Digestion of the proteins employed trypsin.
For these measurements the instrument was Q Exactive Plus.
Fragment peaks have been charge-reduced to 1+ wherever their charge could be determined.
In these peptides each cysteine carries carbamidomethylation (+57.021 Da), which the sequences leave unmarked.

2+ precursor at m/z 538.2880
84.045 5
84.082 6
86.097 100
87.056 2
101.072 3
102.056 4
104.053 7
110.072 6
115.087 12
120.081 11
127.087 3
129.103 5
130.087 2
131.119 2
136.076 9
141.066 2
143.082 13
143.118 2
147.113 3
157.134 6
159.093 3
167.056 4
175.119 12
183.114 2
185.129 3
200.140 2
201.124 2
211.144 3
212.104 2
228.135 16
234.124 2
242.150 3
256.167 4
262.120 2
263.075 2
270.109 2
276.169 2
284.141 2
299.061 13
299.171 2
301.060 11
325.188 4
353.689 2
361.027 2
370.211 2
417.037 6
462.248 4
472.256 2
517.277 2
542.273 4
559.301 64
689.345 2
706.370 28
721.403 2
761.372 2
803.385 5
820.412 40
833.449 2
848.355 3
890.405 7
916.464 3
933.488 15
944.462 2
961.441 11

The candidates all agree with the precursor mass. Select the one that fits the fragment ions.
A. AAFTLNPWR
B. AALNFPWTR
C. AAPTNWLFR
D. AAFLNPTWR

Candidate B. For the b and y ions, the match counts are 3 for A, 12 for B, 3 for C and 6 for D.

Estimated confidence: 0.99
Peak labels:
- 175.119: y(1)
- 276.169: y(2)
- 462.248: y(3)
- 559.301: y(4)
- 706.370: y(5)
- 353.689: y(5) 2+
- 820.412: y(6)
- 933.488: y(7)
- 143.082: b(2)
- 256.167: b(3)
- 370.211: b(4)
- 517.277: b(5)
- 542.273: y(4)-NH3
- 689.345: y(5)-NH3
- 803.385: y(6)-NH3
- 916.464: y(7)-NH3
- 115.087: a(2)
- 157.134: internal AL-CO
- 185.129: internal AL
- 200.140: internal LN-CO
- 228.135: internal LN
- 234.124: internal NF-CO
- 262.120: internal NF
- 284.141: internal PW
- 299.171: internal ALN
- 472.256: internal LNFP
- 86.097: immonium L/I
- 87.056: immonium N
- 120.081: immonium F
- 159.093: immonium W